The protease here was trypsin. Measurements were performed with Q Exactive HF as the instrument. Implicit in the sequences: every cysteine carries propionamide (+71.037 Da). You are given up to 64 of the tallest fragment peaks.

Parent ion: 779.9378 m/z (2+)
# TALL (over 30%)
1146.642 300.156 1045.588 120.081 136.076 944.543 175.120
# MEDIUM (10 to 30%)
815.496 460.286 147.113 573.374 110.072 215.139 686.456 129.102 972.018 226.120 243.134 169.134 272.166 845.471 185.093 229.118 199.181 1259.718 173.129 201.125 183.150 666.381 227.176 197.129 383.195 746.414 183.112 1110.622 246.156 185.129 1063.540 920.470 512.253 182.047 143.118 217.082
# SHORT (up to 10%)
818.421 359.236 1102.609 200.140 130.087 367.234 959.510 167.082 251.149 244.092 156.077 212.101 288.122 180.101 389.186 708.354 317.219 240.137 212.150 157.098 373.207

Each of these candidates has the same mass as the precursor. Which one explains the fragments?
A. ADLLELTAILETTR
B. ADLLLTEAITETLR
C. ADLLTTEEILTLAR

Choose C, ADLLTTEEILTLAR. b and y ions matched to peaks: 4 for A, 4 for B and 12 for C.

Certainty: 0.99
Fragment annotation: 175.120 y1 | 246.156 y2 | 300.156 b3 | 359.236 y3 | 460.286 y4 | 573.374 y5 | 686.456 y6 | 815.496 y7 | 944.543 y8 | 1045.588 y9 | 1146.642 y10 | 1259.718 y11